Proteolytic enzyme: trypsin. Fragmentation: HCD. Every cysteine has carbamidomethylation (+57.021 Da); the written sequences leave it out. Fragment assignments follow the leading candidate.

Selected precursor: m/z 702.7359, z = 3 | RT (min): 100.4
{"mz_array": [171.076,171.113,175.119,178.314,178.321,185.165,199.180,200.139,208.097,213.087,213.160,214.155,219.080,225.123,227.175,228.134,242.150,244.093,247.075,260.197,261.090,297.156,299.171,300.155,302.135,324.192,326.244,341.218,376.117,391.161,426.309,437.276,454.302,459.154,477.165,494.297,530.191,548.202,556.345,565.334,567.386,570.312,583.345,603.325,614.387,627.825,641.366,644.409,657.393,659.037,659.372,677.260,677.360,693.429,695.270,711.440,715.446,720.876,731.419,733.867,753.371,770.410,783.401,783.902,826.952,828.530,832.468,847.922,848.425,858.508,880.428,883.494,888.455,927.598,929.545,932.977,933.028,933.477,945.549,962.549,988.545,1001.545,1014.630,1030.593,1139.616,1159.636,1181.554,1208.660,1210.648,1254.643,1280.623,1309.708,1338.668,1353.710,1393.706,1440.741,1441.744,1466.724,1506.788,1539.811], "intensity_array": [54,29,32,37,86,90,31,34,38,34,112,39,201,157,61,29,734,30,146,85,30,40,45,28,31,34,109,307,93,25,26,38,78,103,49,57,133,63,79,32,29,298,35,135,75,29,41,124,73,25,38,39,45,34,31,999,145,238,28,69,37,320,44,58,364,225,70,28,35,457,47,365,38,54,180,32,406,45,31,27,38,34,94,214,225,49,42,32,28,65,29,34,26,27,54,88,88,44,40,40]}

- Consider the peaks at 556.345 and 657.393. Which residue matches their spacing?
  Difference 101.048, in line with threonine (T) (residue mass 101.048).

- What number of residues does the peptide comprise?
  Length: 19 residues.

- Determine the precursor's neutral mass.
  The m/z less the proton mass (1.00728), all multiplied by 3, is 2105.186 Da.

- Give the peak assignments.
  b(2) = 242.150 | y(17)^2+ = 933.028 | y(16)^2+ = 883.494 | y(15)^2+ = 826.952 | y(14)^2+ = 770.410 | b(3) = 341.218 | y(10)^2+ = 570.312 | y(13)^2+ = 720.876 | y(10) = 1139.616 | b(2)-NH3 = 225.123 | internal VI = 213.160 | internal VIL = 326.244 | internal VI-CO = 185.165 | y(13) isotope = 1441.744 | y(13) = 1440.741 | y(2) = 260.197 | y(5) = 556.345 | b(4) = 454.302 | y(6) = 657.393 | y(11) = 1254.643 | internal IL = 227.175 | y(12)^2+ = 677.360 | internal PAQ = 297.156 | y(14) = 1539.811 | a(2) = 214.155 | b(4)-NH3 = 437.276 | y(18)-NH3^2+ = 988.545 | internal DP = 213.087 | internal QV-CO = 200.139 | b(3)-NH3 = 324.192 | internal SVD = 302.135 | internal IL-CO = 199.180 | y(11)^2+ = 627.825 | b(5) = 567.386 | internal QV = 228.134 | y(12) = 1353.710 | a(4) = 426.309

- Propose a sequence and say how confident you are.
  {"LQVILVSVDPNRDTPAQLK": "99%"}
Apparently also in the isolation window: DMETAFPPSLVAK (2+), giving b(2) = 247.075 | b(3) = 376.117 | b(4) = 477.165 | b(5) = 548.202 | y(6) = 614.387 | b(6) = 695.270 | y(7) = 711.440 | y(8) = 858.508 | y(9) = 929.545 | y(10) = 1030.593 | y(11) = 1159.636